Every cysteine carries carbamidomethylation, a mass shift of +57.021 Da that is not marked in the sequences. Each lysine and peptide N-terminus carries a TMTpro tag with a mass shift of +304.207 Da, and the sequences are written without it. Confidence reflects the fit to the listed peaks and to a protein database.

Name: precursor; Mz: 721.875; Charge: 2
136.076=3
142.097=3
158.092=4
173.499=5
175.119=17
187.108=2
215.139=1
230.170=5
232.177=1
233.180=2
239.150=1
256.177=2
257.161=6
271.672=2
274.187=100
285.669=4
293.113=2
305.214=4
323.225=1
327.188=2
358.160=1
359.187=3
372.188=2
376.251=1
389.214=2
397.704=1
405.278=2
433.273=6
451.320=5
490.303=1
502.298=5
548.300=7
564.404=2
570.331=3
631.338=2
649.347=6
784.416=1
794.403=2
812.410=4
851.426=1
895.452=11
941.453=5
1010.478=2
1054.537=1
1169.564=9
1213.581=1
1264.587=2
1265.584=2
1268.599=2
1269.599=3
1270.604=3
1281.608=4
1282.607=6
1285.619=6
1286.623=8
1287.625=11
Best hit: QDTYELDVR
Estimated probability: 99%
Competing matches: none close
Modified residues: only the fixed ones
Elemental formula: C56[13C]7H100N14[15N]2O22
Theoretical neutral mass: 1441.7374 Da
Share of listed intensity explained: 69%
Bonds covered: 8 of 8
Protein match: Protocadherin-8 (Pcdh8, D3ZE55)
Taxon: Rattus norvegicus
Measured neutral mass: 1441.735 Da
Stretches of unproven order: none
Peak annotations: 136.076 (imm Y), 158.092 (y1-NH3), 175.119 (y1), 256.177 (y2-H2O), 257.161 (y2-NH3), 274.187 (y2), 293.113 (internal YE), 305.214 (whole tag), 358.160 (internal ELD), 372.188 (y3-NH3), 389.214 (y3), 397.704 (y6++), 405.278 (a1), 433.273 (b1), 502.298 (y4), 548.300 (b2), 631.338 (y5), 649.347 (b3), 784.416 (a4), 794.403 (y6), 812.410 (b4), 895.452 (y7), 941.453 (b5), 1010.478 (y8), 1054.537 (b6), 1169.564 (b7)

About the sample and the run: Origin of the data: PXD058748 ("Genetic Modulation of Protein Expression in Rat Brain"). Source species: Rattus norvegicus. Experimental condition: material: whole brain. The proteins had been digested by trypsin. Fragmentation: HCD; instrument: Orbitrap Fusion.